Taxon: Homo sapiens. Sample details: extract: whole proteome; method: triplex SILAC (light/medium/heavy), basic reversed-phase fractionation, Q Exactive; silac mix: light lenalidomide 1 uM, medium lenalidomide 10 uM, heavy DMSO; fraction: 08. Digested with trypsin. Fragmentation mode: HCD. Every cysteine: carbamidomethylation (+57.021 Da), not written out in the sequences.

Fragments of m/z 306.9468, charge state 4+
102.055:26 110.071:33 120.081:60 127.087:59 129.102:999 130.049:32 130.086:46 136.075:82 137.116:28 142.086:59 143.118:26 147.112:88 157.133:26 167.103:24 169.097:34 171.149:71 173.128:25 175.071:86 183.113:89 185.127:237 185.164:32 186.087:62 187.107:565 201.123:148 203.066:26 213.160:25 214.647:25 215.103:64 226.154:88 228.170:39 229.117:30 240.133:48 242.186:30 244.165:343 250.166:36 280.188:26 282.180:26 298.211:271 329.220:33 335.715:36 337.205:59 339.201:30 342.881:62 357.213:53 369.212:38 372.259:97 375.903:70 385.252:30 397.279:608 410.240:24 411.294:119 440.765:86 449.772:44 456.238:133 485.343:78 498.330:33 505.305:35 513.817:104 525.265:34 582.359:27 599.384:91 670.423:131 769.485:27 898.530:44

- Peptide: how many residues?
  Residues: 11.

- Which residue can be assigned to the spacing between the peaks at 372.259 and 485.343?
  Between the peaks lies a gap of 113.084, matching leucine or isoleucine (L/I), for which the residue mass is 113.084.

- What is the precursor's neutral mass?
  1223.758 Da, from (m/z − 1.00728) × 4.

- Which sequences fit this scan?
  VVKEVANLKPK (prob. 99%)

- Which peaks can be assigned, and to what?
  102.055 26 imm(E)
110.071 33 unassigned
120.081 60 unassigned
127.087 59 unassigned
129.102 999 y1-H2O+
130.049 32 unassigned
130.086 46 y1-NH3+
136.075 82 unassigned
137.116 28 unassigned
142.086 59 unassigned
143.118 26 unassigned
147.112 88 y1+
157.133 26 unassigned
167.103 24 unassigned
169.097 34 unassigned
171.149 71 a2+
173.128 25 unassigned
175.071 86 unassigned
183.113 89 unassigned
185.127 237 unassigned
185.164 32 unassigned
186.087 62 unassigned
187.107 565 unassigned
201.123 148 unassigned
203.066 26 unassigned
213.160 25 unassigned
214.647 25 unassigned
215.103 64 unassigned
226.154 88 y2-H2O+
228.170 39 unassigned
229.117 30 unassigned
240.133 48 unassigned
242.186 30 unassigned
244.165 343 y2+
250.166 36 unassigned
280.188 26 unassigned
282.180 26 y10++++
298.211 271 unassigned
329.220 33 unassigned
335.715 36 y6++
337.205 59 unassigned
339.201 30 VKE-H2O internal
342.881 62 y9+++
357.213 53 VKE internal
369.212 38 unassigned
372.259 97 y3+
375.903 70 y10+++
385.252 30 y7++
397.279 608 unassigned
410.240 24 unassigned
411.294 119 unassigned
440.765 86 y8-H2O++
449.772 44 y8++
456.238 133 unassigned
485.343 78 y4+
498.330 33 unassigned
505.305 35 y9-NH3++
513.817 104 y9++
525.265 34 unassigned
582.359 27 y5-NH3+
599.384 91 y5+
670.423 131 y6+
769.485 27 y7+
898.530 44 y8+